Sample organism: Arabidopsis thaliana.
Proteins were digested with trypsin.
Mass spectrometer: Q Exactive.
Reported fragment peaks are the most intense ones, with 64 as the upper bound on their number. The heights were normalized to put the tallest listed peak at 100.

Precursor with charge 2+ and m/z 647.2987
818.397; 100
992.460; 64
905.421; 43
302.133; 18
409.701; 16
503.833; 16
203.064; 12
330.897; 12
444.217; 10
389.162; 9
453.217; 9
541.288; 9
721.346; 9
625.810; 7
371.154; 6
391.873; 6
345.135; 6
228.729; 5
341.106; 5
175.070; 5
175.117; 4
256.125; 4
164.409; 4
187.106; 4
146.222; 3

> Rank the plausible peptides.
1. SDVSSPSSATAER [confident]

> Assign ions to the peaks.
y1 175.117
y7 721.346
y8 818.397
y8^2+ 409.701
y9 905.421
y9^2+ 453.217
y10 992.460
b2 203.064
b3 302.133
b4 389.162
y9-H2O^2+ 444.217
b4-H2O 371.154
a2 175.070
VS internal 187.106

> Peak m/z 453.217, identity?
For m/z 453.217, the assignment is y9^2+: the last 9 residues (SPSSATAER), charge 2+.

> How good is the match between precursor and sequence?
We calculate m/z 647.2995, so the error is -1.2 ppm.

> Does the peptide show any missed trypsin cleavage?
No missed cleavages.